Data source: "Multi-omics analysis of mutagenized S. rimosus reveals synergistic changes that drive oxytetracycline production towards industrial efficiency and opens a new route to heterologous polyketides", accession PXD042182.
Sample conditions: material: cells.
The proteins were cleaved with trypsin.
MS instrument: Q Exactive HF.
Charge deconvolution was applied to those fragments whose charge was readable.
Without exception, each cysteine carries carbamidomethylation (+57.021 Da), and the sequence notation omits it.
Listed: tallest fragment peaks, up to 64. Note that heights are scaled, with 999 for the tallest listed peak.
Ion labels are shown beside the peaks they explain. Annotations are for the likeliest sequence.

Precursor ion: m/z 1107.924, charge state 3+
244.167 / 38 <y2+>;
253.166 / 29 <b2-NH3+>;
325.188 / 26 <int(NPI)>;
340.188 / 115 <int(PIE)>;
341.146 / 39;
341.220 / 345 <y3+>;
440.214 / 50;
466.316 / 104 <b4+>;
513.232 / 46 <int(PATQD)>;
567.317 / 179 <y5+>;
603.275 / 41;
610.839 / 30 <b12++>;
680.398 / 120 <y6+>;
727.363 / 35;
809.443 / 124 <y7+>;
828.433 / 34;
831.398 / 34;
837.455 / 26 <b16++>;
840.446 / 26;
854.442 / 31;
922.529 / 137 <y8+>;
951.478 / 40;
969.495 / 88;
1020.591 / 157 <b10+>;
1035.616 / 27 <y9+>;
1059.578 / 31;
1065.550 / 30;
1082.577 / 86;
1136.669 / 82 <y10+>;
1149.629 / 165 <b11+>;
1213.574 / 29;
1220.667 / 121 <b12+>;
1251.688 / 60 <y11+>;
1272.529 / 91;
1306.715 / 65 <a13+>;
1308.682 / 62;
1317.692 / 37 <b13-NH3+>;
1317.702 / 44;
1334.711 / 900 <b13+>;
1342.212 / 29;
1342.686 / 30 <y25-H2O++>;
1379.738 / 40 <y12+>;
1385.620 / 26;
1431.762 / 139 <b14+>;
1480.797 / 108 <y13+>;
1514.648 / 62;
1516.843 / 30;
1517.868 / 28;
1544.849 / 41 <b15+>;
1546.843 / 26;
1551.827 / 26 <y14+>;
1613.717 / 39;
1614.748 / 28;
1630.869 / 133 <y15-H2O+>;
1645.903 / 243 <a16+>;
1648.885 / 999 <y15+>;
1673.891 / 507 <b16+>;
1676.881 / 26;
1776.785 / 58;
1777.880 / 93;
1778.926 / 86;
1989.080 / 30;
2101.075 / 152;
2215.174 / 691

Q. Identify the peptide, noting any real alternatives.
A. LRPVPGATLDEANPIEPATQDTLIELPEPPK [99%]